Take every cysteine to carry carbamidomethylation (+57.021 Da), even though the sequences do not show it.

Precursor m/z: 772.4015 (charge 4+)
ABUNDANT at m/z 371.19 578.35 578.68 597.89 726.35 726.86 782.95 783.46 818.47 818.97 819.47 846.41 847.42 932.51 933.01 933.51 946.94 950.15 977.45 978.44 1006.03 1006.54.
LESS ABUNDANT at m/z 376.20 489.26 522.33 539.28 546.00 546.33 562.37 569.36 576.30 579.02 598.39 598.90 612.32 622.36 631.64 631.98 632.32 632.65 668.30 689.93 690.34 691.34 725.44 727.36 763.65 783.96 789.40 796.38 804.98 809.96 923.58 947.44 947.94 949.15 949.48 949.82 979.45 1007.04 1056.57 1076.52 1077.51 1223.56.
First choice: LQGGAKRVIISAPSADAPMFVMGVNHEKY
Assignment confidence: 0.99
Also possible: n/a
Mods: none; Formula: C137H220N38O39S2; Calculated mass: 3085.5841 Da; Precursor mass error: -2.3 ppm; Bond coverage: 16 of 28; Source protein: Glyceraldehyde-3-phosphate dehydrogenase (GAPDH, P04406); Location: 112-140; Organism: Homo sapiens; Measured neutral mass: 3085.577 Da; Cleavage: one end was not made by the enzyme; Order taken from the database: L1-Q2, G3-I9, I10-S11, P13-S14, H26-Y29
Peak identities:
489.26,y8++
562.37,b11++
576.30,y4
578.68,b18+++
597.89,b12++
612.32,y10++
689.93,b14++
690.34,y5
691.34,y5 iso1
725.44,b15++
726.35,y12++
782.95,b16++
789.40,y6
818.47,b17++
846.41,y7
923.58,b9
932.51,b19++
946.94,y17++
949.48,y27+++
977.45,y8
978.44,y8 iso1
1006.54,b20++
1076.52,y9
1077.51,y9 iso1
1223.56,y10

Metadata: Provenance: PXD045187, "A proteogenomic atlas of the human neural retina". The sample is from Homo sapiens. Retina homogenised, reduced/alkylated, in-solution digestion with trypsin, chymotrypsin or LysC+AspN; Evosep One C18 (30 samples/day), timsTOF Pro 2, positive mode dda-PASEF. Sample conditions: material: neural retina; clinical group: healthy (no visual impairment). The protease here was chymotrypsin. What were the spectra measured on? timsTOF Pro 2. Fragment tolerance: 0.5 m/z.